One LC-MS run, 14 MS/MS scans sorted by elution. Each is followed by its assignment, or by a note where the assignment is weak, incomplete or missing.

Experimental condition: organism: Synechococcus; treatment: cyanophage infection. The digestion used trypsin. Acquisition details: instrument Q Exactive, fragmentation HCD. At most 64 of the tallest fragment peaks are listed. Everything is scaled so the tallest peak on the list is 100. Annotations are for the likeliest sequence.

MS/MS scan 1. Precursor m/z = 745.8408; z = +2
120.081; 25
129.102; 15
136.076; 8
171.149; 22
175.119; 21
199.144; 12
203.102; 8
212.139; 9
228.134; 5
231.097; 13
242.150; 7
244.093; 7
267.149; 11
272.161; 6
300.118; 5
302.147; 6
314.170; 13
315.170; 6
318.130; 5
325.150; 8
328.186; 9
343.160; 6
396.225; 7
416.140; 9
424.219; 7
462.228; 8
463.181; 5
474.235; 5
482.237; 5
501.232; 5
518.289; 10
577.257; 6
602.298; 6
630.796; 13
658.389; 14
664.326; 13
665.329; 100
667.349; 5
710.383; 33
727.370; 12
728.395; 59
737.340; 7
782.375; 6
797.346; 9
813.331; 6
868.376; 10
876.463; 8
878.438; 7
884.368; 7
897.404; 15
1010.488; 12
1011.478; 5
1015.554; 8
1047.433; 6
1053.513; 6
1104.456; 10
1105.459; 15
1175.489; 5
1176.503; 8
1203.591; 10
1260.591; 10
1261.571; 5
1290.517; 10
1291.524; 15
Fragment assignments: 175.119 (y_1 +R) | 482.237 (y_4 +GSY) | 667.349 (y_5 +K[+57.0215]) | 782.375 (y_6 +D) | 897.404 (y_7 +D) | 1010.488 (y_8 +I) | 1260.591 (y_10 +SY) | 630.796 (y_10++) | 231.097 (b_2 +TE) | 318.130 (b_3 +S) | 577.257 (b_10++) | 300.118 (b_3-H2O) | 463.181 (b_4-H2O) | 203.102 (a_2) | 136.076 (imm(Y))
Candidate sequences:
1. TESYIDDK[+57.0215]GSYR (moderate, 70%)

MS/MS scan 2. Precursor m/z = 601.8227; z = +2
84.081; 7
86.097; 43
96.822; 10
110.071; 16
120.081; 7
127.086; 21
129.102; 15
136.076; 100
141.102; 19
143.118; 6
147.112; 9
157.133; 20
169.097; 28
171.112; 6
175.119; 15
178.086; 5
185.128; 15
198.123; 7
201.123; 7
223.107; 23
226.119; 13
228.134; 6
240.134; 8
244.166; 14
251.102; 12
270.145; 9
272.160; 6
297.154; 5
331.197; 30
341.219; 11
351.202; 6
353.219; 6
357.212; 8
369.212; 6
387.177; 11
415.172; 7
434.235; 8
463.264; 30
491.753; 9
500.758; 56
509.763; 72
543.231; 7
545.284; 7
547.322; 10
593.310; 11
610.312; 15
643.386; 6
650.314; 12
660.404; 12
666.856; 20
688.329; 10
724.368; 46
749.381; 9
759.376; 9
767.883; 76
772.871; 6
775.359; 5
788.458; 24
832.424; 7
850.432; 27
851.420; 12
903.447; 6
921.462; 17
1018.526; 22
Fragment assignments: 175.119 (y_1 +R) | 434.235 (y_4 +TAS) | 547.322 (y_5 +L) | 660.404 (y_6 +L) | 788.458 (y_7 +Q) | 463.264 (y_8++ +H) | 415.172 (b_4) | 543.231 (b_5 +Q) | 387.177 (a_4) | 86.097 (imm(L/I)) | 110.071 (imm(H)) | 136.076 (imm(Y))
Candidate sequences:
1. GGYHQLLTASR (moderate, 80%)

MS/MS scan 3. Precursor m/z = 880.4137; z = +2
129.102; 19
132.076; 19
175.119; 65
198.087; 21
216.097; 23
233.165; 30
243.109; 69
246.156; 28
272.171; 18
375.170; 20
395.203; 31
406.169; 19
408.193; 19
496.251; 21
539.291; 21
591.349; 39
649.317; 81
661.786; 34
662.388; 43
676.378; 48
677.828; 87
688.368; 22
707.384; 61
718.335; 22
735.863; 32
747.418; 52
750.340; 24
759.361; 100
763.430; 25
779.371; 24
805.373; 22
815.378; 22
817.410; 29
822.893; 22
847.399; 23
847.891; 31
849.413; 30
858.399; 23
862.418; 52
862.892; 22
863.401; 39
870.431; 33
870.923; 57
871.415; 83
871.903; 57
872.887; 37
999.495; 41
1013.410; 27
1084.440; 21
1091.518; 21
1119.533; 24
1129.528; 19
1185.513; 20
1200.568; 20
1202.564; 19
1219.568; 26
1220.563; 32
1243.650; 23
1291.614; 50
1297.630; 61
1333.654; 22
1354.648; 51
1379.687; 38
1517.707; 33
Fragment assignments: 175.119 (y_1 +R) | 395.203 (y_3 +GY) | 676.378 (y_6 +PLA) | 747.418 (y_7 +A) | 999.495 (y_9 +HD) | 1200.568 (y_12 +GGS) | 1297.630 (y_13 +P) | 649.317 (y_13++) | 1354.648 (y_14 +G) | 677.828 (y_14++) | 1517.707 (y_15 +Y) | 759.361 (y_15++) | 243.109 (b_2 +[+57.0215]-GQ) | 406.169 (b_3 +Y) | 1013.410 (b_10) | 1084.440 (b_11 +A) | 871.415 (precursor-H2O++) | 871.903 (precursor-NH3++)
Candidate sequences:
1. [+57.0215]-GQYGPGGSHDAPLAGYR (moderate, 70%)

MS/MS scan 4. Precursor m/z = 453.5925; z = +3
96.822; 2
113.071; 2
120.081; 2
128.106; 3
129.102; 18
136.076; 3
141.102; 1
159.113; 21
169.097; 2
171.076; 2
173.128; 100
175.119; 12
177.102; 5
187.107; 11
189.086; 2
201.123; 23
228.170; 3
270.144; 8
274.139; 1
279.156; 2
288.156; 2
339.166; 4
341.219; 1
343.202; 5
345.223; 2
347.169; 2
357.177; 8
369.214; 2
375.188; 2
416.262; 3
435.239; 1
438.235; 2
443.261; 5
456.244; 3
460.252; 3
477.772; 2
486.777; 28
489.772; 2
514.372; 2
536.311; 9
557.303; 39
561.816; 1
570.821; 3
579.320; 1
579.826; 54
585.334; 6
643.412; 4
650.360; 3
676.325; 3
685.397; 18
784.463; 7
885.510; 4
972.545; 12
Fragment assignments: 175.119 (y_1 +R) | 347.169 (y_3 +GD) | 460.252 (y_4 +L) | 557.303 (y_5 +P) | 279.156 (y_5++) | 685.397 (y_6 +K) | 343.202 (y_6++) | 784.463 (y_7 +V) | 885.510 (y_8 +T) | 443.261 (y_8++) | 972.545 (y_9 +S) | 486.777 (y_9++) | 536.311 (y_10++ +V) | 579.826 (y_11++ +S) | 201.123 (b_2 +SL) | 288.156 (b_3 +S) | 477.772 (y_9-H2O++) | 570.821 (y_11-H2O++) | 270.144 (b_3-H2O) | 369.214 (b_4-H2O) | 456.244 (b_5-H2O) | 173.128 (a_2) | 159.113 (int SV-CO) | 169.097 (int SV-H2O) | 171.076 (int ST-H2O) | 187.107 (int SV) | 189.086 (int ST) | 228.170 (int VK) | 274.139 (int SVS) | 375.188 (int SVST)
Candidate sequences:
1. SLSVSTVKPLGDR (very strong, 99%)
Formula: C58H103N17O20 | Precursor mass error: -0.6 ppm

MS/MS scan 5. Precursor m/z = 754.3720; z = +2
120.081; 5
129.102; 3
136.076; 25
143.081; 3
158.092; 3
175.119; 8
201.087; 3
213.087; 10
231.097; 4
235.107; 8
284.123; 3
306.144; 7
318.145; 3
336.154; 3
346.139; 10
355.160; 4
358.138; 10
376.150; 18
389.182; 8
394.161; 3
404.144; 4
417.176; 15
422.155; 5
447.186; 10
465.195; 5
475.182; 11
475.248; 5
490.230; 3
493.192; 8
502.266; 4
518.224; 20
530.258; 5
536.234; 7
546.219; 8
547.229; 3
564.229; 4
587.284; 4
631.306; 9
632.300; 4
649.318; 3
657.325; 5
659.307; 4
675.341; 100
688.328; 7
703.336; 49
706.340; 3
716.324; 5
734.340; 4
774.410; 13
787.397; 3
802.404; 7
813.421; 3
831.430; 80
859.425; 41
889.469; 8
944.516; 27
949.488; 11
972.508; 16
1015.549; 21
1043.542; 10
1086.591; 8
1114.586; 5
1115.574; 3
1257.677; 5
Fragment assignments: 175.119 (y_1 +R) | 703.336 (y_7) | 802.404 (y_8 +V) | 859.425 (y_9 +G) | 972.508 (y_10 +L) | 1043.542 (y_11 +A) | 1114.586 (y_12 +A) | 231.097 (b_2 +ET) | 394.161 (b_3 +Y) | 465.195 (b_4 +A) | 536.234 (b_5 +A) | 649.318 (b_6 +L) | 706.340 (b_7 +G) | 158.092 (y_1-NH3) | 213.087 (b_2-H2O) | 376.150 (b_3-H2O) | 447.186 (b_4-H2O) | 518.224 (b_5-H2O) | 631.306 (b_6-H2O) | 688.328 (b_7-H2O) | 787.397 (b_8-H2O) | 306.144 (int YAA) | 318.145 (int TYA-H2O) | 336.154 (int TYA) | 136.076 (imm(Y))
Candidate sequences:
1. ETYAALGVPTGS[+27.9949]ASR (very weak, 35%)
2. ETYAALGVPTGSAS[+27.9949]R (very weak, 35%)
3. ETYAALGVPT[+27.9949]GSASR (very weak, 20%)

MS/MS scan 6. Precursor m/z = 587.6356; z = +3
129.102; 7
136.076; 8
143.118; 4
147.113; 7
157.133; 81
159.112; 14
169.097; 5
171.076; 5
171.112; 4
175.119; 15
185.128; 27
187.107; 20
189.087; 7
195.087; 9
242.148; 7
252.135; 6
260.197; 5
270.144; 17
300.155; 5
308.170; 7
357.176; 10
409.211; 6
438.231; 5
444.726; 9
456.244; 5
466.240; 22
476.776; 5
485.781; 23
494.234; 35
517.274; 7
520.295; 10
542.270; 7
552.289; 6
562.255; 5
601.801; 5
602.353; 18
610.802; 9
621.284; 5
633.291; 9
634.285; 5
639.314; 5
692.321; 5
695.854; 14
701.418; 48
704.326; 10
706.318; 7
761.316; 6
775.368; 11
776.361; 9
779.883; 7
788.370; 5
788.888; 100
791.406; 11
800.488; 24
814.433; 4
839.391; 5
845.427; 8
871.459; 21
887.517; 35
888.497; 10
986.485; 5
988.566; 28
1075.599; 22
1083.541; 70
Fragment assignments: none made
Candidate sequences: none found

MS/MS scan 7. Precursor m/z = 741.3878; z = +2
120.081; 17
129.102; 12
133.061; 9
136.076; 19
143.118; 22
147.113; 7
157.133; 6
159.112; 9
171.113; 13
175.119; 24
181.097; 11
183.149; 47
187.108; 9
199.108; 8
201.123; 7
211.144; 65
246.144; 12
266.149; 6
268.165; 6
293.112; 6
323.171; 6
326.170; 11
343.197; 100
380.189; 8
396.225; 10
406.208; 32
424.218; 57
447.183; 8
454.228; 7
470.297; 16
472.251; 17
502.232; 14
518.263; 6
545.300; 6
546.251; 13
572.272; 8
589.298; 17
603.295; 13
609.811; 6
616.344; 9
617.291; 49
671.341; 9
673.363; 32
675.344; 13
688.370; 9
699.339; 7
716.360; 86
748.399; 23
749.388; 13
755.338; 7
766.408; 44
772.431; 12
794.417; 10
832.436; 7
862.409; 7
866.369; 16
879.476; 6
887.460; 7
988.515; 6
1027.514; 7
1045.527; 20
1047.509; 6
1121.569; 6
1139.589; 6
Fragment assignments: 133.061 (y_1 +N) | 246.144 (y_2 +L) | 343.197 (y_3 +P) | 766.408 (y_8) | 171.113 (b_1 +[+57.0215]-L) | 268.165 (b_2 +P) | 454.228 (b_4 +EG) | 617.291 (b_5 +Y) | 716.360 (b_6 +V) | 326.170 (y_3-NH3) | 748.399 (y_8-H2O) | 749.388 (y_8-NH3) | 1121.569 (b_11-H2O) | 143.118 (a_1) | 589.298 (a_5) | 266.149 (int PPA) | 323.171 (int PPAG) | 424.218 (int PPAGT) | 546.251 (int PEGYV) | 136.076 (imm(Y))
Candidate sequences:
1. [+57.0215]-LPEGYVPPAGTPLN (strong, 85%)
Formula: C68H104N16O21 | Precursor mass error: +3.3 ppm

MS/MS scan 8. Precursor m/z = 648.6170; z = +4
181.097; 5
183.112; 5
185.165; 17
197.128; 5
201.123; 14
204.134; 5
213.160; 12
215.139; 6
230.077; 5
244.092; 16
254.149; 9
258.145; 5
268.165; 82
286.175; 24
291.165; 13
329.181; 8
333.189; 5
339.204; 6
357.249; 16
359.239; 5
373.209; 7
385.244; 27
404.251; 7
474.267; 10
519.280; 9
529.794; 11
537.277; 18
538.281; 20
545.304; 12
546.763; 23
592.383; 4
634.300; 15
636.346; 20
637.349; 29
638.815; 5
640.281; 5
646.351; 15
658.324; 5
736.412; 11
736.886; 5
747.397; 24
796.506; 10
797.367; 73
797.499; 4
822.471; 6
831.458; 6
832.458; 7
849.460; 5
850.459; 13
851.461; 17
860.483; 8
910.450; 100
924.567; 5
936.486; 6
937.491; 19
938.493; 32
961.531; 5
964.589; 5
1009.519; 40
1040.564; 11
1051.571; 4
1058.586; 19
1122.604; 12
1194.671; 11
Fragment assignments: 359.239 (y_3 +AIR) | 474.267 (y_4 +D) | 545.304 (y_5 +A) | 646.351 (y_6 +T) | 747.397 (y_7 +T) | 860.483 (y_8 +L) | 961.531 (y_9 +T) | 1058.586 (y_10 +P) | 529.794 (y_10++) | 201.123 (b_2 +VT) | 373.209 (b_4 +AT) | 964.589 (b_10) | 1194.671 (b_12 +TE) | 1040.564 (y_10-H2O) | 183.112 (b_2-H2O) | 254.149 (b_3-H2O) | 268.165 (int PAV) | 339.204 (int PAVA) | 592.383 (int PAKPVV)
Candidate sequences:
1. VTATPAKPVVTEPAVAPTLTTADAIR with an M+1 precursor (strong, 90%)
Formula: C115H196N30O37

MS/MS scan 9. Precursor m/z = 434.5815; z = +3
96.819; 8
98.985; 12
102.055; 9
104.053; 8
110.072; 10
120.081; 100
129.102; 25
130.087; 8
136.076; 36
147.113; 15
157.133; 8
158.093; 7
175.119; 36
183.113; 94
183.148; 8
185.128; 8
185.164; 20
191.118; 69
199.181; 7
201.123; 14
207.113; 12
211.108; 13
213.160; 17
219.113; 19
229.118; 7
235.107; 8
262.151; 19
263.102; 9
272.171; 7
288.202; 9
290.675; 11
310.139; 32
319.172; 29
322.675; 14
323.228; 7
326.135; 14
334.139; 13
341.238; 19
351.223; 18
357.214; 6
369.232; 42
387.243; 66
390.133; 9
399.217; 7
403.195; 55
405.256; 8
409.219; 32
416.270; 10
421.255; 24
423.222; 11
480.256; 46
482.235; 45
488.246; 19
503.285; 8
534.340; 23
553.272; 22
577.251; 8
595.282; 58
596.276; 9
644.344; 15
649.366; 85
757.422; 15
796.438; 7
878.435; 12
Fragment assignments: 175.119 (y_1 +R) | 262.151 (y_2 +S) | 319.172 (y_3 +G) | 482.235 (y_4 +Y) | 553.272 (y_5 +A) | 878.435 (y_8 +PDL) | 488.246 (y_9++ +P) | 213.160 (b_2 +LV) | 158.093 (y_1-NH3) | 185.164 (a_2) | 136.076 (imm(Y))
Candidate sequences:
1. LVIPPDLAYGSR with an M+1 precursor (very strong, 99%)
Formula: C60H97N15O17

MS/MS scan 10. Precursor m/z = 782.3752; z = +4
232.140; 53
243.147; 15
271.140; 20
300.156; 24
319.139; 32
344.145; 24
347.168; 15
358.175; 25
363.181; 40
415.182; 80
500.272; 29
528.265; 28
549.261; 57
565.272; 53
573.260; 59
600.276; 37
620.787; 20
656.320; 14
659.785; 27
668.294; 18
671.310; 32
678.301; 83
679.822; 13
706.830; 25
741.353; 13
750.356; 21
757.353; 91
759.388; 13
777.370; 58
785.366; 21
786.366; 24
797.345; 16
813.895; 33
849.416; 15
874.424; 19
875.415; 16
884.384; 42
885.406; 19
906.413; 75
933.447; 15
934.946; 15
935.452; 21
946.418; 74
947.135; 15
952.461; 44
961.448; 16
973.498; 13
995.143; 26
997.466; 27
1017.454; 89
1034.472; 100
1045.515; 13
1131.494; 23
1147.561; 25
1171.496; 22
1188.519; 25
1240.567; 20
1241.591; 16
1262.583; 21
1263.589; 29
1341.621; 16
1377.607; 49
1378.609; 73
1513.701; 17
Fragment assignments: 347.168 (y_3 +GDR) | 573.260 (y_5 +PE) | 797.345 (y_7 +SH) | 884.384 (y_8 +S) | 997.466 (y_9 +L) | 1240.567 (y_11 +GW) | 620.787 (y_11++) | 1341.621 (y_12 +T) | 671.310 (y_12++) | 706.830 (y_13++ +A) | 1513.701 (y_14 +T) | 757.353 (y_14++) | 813.895 (y_15++ +I) | 849.416 (y_16++ +A) | 934.946 (y_18++ +GN) | 271.140 (b_4) | 935.452 (b_21-NH3++) | 243.147 (a_4) | 300.156 (int ELG) | 415.182 (int DELG)
Candidate sequences:
1. AAGAGGGTTAK[+58.0055]DELGNAITATGWLSSHPEGDR (very weak, 35%)

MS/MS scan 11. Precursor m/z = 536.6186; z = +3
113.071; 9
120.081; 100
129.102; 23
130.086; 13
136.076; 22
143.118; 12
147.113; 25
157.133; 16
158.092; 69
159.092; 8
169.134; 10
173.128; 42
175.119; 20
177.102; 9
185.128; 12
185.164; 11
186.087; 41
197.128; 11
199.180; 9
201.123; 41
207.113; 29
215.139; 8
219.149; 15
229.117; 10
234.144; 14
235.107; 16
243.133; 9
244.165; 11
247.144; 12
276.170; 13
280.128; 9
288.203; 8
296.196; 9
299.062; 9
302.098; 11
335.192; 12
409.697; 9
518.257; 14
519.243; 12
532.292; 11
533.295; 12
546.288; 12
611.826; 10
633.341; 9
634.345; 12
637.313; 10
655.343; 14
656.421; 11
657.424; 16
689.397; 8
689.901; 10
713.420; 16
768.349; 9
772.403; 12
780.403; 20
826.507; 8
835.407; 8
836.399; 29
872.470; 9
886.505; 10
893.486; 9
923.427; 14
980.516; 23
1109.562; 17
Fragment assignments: 147.113 (y_1 +K) | 780.403 (y_6) | 893.486 (y_7 +L) | 980.516 (y_8 +S) | 1109.562 (y_9 +E) | 611.826 (y_10++ +L) | 655.343 (y_11++ +S) | 186.087 (b_2 +[+57.0215]-GA) | 129.102 (y_1-H2O) | 130.086 (y_1-NH3) | 158.092 (a_2) | 120.081 (imm(F)) | 136.076 (imm(Y))
Candidate sequences:
1. [+57.0215]-GALSLESLSFHYVK (moderate, 70%)

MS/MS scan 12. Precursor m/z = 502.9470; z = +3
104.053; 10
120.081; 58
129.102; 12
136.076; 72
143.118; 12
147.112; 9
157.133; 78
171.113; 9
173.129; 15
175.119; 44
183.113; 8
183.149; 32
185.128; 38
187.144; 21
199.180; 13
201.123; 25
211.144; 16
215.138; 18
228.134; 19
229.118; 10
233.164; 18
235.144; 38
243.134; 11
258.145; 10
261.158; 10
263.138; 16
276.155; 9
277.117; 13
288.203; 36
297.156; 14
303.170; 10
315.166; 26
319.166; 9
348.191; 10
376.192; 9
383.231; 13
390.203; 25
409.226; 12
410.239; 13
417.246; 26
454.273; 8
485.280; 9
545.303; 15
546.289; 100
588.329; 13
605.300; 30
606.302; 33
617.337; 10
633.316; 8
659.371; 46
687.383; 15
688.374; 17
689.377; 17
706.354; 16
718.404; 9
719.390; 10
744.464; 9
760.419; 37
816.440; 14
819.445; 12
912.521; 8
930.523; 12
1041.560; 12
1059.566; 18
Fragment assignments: 175.119 (y_1 +R) | 288.203 (y_2 +L) | 417.246 (y_3 +E) | 546.289 (y_4 +E) | 659.371 (y_5 +I) | 760.419 (y_6 +T) | 930.523 (y_8 +GL) | 1059.566 (y_9 +E) | 185.128 (b_2 +AL) | 348.191 (b_3 +Y) | 912.521 (y_8-H2O) | 1041.560 (y_9-H2O) | 157.133 (a_2) | 143.118 (int GL-CO) | 171.113 (int GL) | 187.144 (int LT-CO) | 201.123 (int VE-CO) | 215.138 (int LT) | 229.118 (int VE) | 235.144 (int YV-CO) | 243.134 (int IE) | 263.138 (int YV) | 136.076 (imm(Y))
Candidate sequences:
1. ALYVEGLTIEELR with an M+1 precursor (very strong, 99%)
Formula: C68H112N16O22

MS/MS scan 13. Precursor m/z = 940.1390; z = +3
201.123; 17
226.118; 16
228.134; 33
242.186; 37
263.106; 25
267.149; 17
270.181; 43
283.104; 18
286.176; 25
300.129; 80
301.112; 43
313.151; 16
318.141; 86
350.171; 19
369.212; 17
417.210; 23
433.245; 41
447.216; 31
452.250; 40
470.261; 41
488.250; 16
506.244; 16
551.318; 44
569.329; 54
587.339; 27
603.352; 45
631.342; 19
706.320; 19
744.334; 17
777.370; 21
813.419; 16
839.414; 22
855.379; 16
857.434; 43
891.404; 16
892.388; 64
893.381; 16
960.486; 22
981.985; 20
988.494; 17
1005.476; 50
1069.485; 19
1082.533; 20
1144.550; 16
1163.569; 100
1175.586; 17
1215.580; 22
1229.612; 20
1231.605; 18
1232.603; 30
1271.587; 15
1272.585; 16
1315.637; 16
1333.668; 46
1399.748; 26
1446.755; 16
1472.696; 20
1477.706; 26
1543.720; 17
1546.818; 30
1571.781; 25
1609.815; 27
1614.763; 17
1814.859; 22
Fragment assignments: 506.244 (y_4) | 706.320 (y_6 +AE) | 777.370 (y_7 +A) | 892.388 (y_8 +N[+0.9840]) | 1005.476 (y_9 +L) | 1175.586 (y_11 +GL) | 1232.603 (y_12 +G) | 1333.668 (y_13 +T) | 1477.706 (y_15 +GS) | 981.985 (y_19++) | 1215.580 (y_12-NH3) | 1315.637 (y_13-H2O) | 313.151 (b_4-H2O) | 839.414 (b_9-NH3) | 228.134 (int GGL) | 300.129 (int NGQ)
Candidate sequences:
1. TASALNGQLPQFIGSTGGLLN[+0.9840]AAETEEK (moderate, 75%)
2. TASALN[+0.9840]GQLPQFIGSTGGLLNAAETEEK (very weak, 15%)

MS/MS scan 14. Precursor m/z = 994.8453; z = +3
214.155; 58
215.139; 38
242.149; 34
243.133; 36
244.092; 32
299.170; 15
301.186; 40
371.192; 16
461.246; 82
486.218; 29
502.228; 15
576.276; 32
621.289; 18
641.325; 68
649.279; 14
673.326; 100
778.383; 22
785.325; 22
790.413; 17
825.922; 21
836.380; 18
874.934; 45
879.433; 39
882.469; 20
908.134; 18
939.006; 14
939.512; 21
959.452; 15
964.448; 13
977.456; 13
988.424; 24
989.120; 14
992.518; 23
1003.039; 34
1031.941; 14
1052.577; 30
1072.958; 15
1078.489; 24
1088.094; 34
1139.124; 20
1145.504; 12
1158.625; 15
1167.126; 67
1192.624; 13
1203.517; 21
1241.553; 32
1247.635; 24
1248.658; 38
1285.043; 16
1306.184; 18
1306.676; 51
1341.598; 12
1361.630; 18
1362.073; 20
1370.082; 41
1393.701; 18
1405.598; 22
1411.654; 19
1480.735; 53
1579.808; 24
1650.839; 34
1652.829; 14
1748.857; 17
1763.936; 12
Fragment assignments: 301.186 (y_3 +GPK) | 641.325 (y_6 +PQD) | 778.383 (y_7 +H) | 879.433 (y_8 +T) | 992.518 (y_9 +I) | 1192.624 (y_11 +SL) | 1306.676 (y_12 +N) | 1393.701 (y_13 +S) | 1480.735 (y_14 +S) | 1579.808 (y_15 +V) | 790.413 (y_15++) | 1650.839 (y_16 +A) | 825.922 (y_16++) | 1763.936 (y_17 +L) | 882.469 (y_17++) | 939.006 (y_18++ +L) | 1003.039 (y_19++ +Q) | 1052.577 (y_20++ +V) | 1088.094 (y_21++ +A) | 1167.126 (y_23++ +GT) | 1248.658 (y_24++ +Y) | 1306.184 (y_25++ +D) | 243.133 (b_2 +LE) | 371.192 (b_3 +Q) | 486.218 (b_4 +D) | 649.279 (b_5 +Y) | 977.456 (b_9) | 1158.625 (y_23-NH3++) | 959.452 (b_9-H2O) | 215.139 (a_2) | 621.289 (a_5) | 214.155 (int QL-CO) | 242.149 (int QL) | 244.092 (int QD) | 299.170 (int AVQ) | 939.512 (y_18++ isotope)
Candidate sequences:
1. LEQDYGTAVQLLAVSSNSLITHPQDGPK with an M+1 precursor (very strong, 99%)
Formula: C130H209N35O45